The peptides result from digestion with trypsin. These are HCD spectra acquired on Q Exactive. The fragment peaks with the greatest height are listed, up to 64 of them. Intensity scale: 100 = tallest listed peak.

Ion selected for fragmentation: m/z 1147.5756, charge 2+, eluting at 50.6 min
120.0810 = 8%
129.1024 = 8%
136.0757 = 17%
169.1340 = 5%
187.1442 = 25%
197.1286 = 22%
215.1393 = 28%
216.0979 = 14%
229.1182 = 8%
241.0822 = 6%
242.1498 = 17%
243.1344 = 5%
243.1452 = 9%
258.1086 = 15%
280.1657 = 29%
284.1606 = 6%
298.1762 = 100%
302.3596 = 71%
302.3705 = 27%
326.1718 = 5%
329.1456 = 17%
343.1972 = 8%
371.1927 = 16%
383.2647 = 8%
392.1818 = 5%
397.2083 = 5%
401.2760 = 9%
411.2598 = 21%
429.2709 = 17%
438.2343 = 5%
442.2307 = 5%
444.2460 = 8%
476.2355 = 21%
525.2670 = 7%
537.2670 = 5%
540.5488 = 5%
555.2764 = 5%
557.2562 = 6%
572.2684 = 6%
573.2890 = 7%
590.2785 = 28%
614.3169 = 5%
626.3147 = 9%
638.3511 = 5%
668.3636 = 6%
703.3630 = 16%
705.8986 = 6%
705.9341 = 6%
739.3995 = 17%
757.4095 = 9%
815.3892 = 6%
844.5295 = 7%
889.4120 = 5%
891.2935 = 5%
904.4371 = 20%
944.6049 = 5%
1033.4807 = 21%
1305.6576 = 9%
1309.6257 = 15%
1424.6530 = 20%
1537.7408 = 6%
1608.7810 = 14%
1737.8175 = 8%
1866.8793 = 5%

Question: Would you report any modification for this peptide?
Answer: No, none to report.

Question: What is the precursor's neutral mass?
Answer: 2293.137 Da = 2 × (m/z − 1.00728).

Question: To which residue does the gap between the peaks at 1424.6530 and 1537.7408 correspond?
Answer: It works out to 113.0878, which fits leucine or isoleucine (L/I) (residue mass 113.0841).

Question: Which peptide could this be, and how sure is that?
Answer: {"ITTIQEAIDYIESNLNKEEA": "99%"}

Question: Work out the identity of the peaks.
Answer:
  136.0757 imm. Y
  187.1442 a2+
  197.1286 b2-H2O+
  215.1393 b2+
  229.1182 internal ID
  242.1498 internal IQ
  243.1344 internal IE
  243.1452 internal NK
  258.1086 internal QE
  298.1762 b3-H2O+
  329.1456 internal QEA
  343.1972 internal TIQ
  371.1927 internal IQE
  392.1818 internal IDY
  401.2760 a4+
  411.2598 b4-H2O+
  429.2709 b4+
  442.2307 internal IQEA
  444.2460 internal TTIQ
  476.2355 y4+
  572.2684 y5-H2O+
  590.2785 y5+
  668.3636 b6-H2O+
  703.3630 y6+
  739.3995 b7-H2O+
  757.4095 b7+
  904.4371 y8+
  1033.4807 y9+
  1309.6257 y11+
  1424.6530 y12+
  1537.7408 y13+
  1608.7810 y14+
  1737.8175 y15+